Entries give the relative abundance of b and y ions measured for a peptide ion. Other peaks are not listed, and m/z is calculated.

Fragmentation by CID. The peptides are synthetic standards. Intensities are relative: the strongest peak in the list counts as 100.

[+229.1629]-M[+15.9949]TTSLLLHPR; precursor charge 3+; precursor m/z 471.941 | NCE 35
175.119 23% = y1, 205.119 9% = y3^2+, 261.661 23% = y4^2+, 272.172 51% = y2, 318.203 26% = y5^2+,
374.745 17% = y6^2+, 377.206 20% = b1, 409.231 100% = y3, 418.261 29% = y7^2+, 478.253 31% = b2,
519.309 9% = y9^2+, 522.315 100% = y4, 571.826 40% = b8^2+, 579.301 20% = b3, 620.352 17% = b9^2+,
635.399 51% = y5, 666.333 34% = b4, 748.483 9% = y6, 779.417 63% = b5, 835.515 6% = y7,
892.501 29% = b6, 1005.585 11% = b7

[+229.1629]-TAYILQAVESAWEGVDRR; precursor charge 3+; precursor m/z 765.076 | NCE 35
301.672 50% = y5^2+, 331.220 100% = y2, 402.255 11% = b2, 446.247 4% = y3, 494.752 7% = y8^2+,
538.268 29% = y9^2+, 545.315 25% = y4, 565.318 43% = b3, 602.337 25% = y5, 652.323 21% = y11^2+,
678.402 82% = b4, 687.842 4% = y12^2+, 791.486 43% = b5, 808.413 25% = y14^2+, 864.955 14% = y15^2+,
917.459 7% = y7, 919.545 32% = b6, 946.487 18% = y16^2+, 982.005 43% = y17^2+, 990.582 50% = b7,
1060.055 39% = b17^2+, 1075.528 7% = y9, 1089.651 36% = b8, 1218.693 32% = b9, 1305.725 4% = b10,
1374.676 4% = y12, 1376.762 7% = b11, 1691.884 7% = b13, 1963.003 7% = y17

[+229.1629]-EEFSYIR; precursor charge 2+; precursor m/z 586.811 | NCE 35
175.119 16% = y1, 288.203 3% = y2, 343.187 3% = y5^2+, 359.213 21% = b1, 407.708 1% = y6^2+,
451.266 7% = y3, 488.255 48% = b2, 538.298 14% = y4, 635.324 16% = b3, 685.367 54% = y5,
722.356 40% = b4, 814.409 28% = y6, 885.419 100% = b5, 998.503 65% = b6

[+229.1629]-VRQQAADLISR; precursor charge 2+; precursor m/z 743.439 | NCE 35
485.340 3% = b2, 488.319 84% = y4, 499.783 38% = b7^2+, 556.325 19% = b8^2+, 603.346 3% = y5,
613.398 12% = b3, 656.383 16% = b10^2+, 873.479 3% = y8, 883.531 6% = b6, 998.558 100% = b7,
1001.537 6% = y9, 1111.642 6% = b8, 1224.726 6% = b9, 1311.758 6% = b10

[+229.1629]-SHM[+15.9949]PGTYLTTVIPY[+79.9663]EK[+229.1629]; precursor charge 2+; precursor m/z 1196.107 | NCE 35
376.276 9% = y1, 454.261 3% = b2, 505.318 2% = y2, 601.297 12% = b3, 686.870 1% = y9^2+,
748.348 4% = y3, 755.371 2% = b5, 768.402 3% = y10^2+, 773.910 1% = b12^2+, 818.925 1% = y11^2+,
845.401 100% = y4, 847.436 4% = y12^2+, 856.418 3% = b6, 958.485 34% = y5, 969.480 2% = y14^2+,
1008.473 1% = b15^2+, 1019.482 5% = b7, 1038.010 5% = y15^2+, 1057.553 5% = y6, 1132.566 82% = b8,
1158.601 11% = y7, 1233.614 4% = b9, 1259.649 5% = y8, 1334.661 4% = b10, 1372.733 6% = y9,
1433.730 16% = b11, 1535.796 4% = y10, 1546.814 57% = b12, 1636.844 2% = y11, 1643.866 1% = b13,
1693.865 3% = y12, 1790.918 14% = y13, 1886.896 1% = b14

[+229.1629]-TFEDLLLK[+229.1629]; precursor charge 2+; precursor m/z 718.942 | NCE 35
331.218 29% = b1, 376.276 94% = y1, 478.286 17% = b2, 480.302 1% = y6^2+, 489.360 100% = y2,
602.444 49% = y3, 607.329 64% = b3, 715.528 11% = y4, 722.356 31% = b4, 830.555 43% = y5,
835.440 51% = b5, 948.524 73% = b6, 959.597 23% = y6, 1061.608 50% = b7, 1106.666 40% = y7

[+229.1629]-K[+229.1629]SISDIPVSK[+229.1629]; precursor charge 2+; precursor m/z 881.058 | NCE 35
376.276 8% = y1, 463.308 15% = y2, 495.305 7% = b5^2+, 551.847 2% = b6^2+, 562.376 2% = y3,
587.428 12% = b1, 587.848 2% = y9^2+, 600.374 2% = b7^2+, 649.908 2% = b8^2+, 659.429 50% = y4,
674.460 7% = b2, 693.424 1% = b9^2+, 772.513 73% = y5, 787.544 7% = b3, 887.540 1% = y6,
974.572 9% = y7, 989.603 100% = b5, 1087.656 4% = y8, 1102.687 28% = b6, 1174.688 12% = y9,
1199.740 1% = b7, 1298.808 8% = b8, 1385.840 4% = b9

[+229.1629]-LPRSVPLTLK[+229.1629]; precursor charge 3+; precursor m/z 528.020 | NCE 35
298.708 41% = b3^2+, 342.224 30% = b4^2+, 343.254 34% = b1, 376.276 62% = y1, 391.758 44% = b5^2+,
400.776 28% = y5^2+, 440.307 18% = b2, 450.310 2% = y6^2+, 489.360 51% = y2, 496.826 41% = b7^2+,
547.350 30% = b8^2+, 571.877 2% = y8^2+, 590.407 100% = y3, 596.408 2% = b3, 603.892 25% = b9^2+,
620.403 74% = y9^2+, 683.440 3% = b4, 703.492 28% = y4, 782.509 21% = b5, 800.544 67% = y5,
899.613 13% = y6, 986.645 10% = y7, 992.645 3% = b7, 1093.693 3% = b8, 1206.777 5% = b9

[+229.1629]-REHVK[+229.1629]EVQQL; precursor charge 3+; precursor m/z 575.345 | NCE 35
193.639 3% = b1^2+, 258.161 11% = b2^2+, 260.160 5% = y2, 326.690 5% = b3^2+, 376.224 5% = b4^2+,
386.271 8% = b1, 388.219 3% = y3, 487.287 5% = y4, 515.314 8% = b2, 554.853 26% = b5^2+,
605.361 18% = y8^2+, 619.375 55% = b6^2+, 652.373 5% = b3, 668.909 47% = b7^2+, 669.883 11% = y9^2+,
732.938 100% = b8^2+, 751.441 3% = b4, 796.967 29% = b9^2+, 973.588 8% = y6, 1209.715 5% = y8

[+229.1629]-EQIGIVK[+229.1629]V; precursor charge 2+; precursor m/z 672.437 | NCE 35
359.213 23% = b1, 475.344 30% = y2, 487.271 40% = b2, 574.413 36% = y3, 600.355 45% = b3,
613.897 100% = b7^2+, 657.377 18% = b4, 687.497 6% = y4, 744.518 59% = y5, 770.461 25% = b5,
857.602 22% = y6, 869.529 22% = b6, 985.661 21% = y7